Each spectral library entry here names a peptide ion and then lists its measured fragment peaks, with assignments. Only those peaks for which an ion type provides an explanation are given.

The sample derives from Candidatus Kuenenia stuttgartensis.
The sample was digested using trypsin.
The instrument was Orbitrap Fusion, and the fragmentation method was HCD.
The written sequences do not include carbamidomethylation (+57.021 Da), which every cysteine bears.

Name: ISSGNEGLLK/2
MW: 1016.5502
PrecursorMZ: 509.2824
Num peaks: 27
129.103 124 y1-H2O
130.087 86 y1-NH3
147.114 182 y1
173.130 355 a2
183.114 45 b2-H2O
201.125 218 b2
260.198 72 y2
270.147 26 b3-H2O
301.116 24 GNE internal
358.138 24 GNEG internal
373.283 32 y3
400.221 77 y8-H2O^2
430.305 129 y4
541.338 20 y5-H2O
559.348 69 y5
617.293 21 a7
627.277 25 b7-H2O
628.260 45 b7-NH3
645.287 34 b7
673.392 62 y6
730.413 182 y7
741.343 20 b8-NH3
758.372 21 b8
799.435 32 y8-H2O
817.446 733 y8
886.468 70 y9-H2O
904.479 999 y9
Reliability: high